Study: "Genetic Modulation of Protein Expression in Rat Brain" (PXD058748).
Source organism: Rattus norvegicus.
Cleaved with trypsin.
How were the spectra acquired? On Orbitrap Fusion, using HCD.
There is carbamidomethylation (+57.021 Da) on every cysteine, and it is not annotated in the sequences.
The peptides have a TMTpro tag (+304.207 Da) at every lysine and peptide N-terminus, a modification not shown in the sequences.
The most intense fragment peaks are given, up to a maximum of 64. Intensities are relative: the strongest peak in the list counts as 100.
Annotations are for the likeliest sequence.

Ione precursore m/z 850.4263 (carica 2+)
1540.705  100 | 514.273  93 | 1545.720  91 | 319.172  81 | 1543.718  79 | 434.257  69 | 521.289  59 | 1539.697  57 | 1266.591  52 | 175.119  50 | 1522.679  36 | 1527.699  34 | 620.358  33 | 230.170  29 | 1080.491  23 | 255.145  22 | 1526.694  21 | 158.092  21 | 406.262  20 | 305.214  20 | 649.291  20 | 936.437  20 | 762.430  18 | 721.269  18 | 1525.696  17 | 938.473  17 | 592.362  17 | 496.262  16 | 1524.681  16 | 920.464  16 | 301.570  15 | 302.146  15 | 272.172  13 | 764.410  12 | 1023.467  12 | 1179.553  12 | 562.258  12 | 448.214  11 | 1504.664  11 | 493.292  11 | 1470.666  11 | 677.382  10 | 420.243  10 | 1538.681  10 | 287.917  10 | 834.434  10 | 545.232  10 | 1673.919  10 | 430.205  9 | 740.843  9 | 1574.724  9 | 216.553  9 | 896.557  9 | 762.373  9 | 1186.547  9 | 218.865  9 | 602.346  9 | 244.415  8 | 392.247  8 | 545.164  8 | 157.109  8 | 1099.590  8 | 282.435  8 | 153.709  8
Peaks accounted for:
- y1 +R, 175.119
- y3 +GS, 319.172
- y4 +E, 448.214
- y5 +N, 562.258
- y6 +S, 649.291
- y7 +I, 762.373
- y9 +SS, 936.437
- y10 +S, 1023.467
- y11 +G, 1080.491
- y12 +V, 1179.553
- y13 +S, 1266.591
- b1 +E, 434.257
- b2 +S, 521.289
- b3 +V, 620.358
- b4 +G, 677.382
- b5 +S, 764.410
- b7 +SS, 938.473
- y1-H2O, 157.109
- y1-NH3, 158.092
- y3-NH3, 302.146
- y4-H2O, 430.205
- y5-NH3, 545.232
- b3-H2O, 602.346
- b7-H2O, 920.464
- a1, 406.262
- a2, 493.292
- a3, 592.362
- whole tag, 305.214
Best match: ESVGSSSISNEGSR
Probability correct: 0.99
Chemical formula: C61[13C]7H115N19[15N]2O29; Theoretical neutral mass: 1698.8345 Da; Matched intensity: 44%; Bond coverage: 11 of 13; Source protein: ubiquitinyl hydrolase 1 (Otud7b, A0A0G2K5N0); Location: 493-506; Measured neutral mass: 1698.838 Da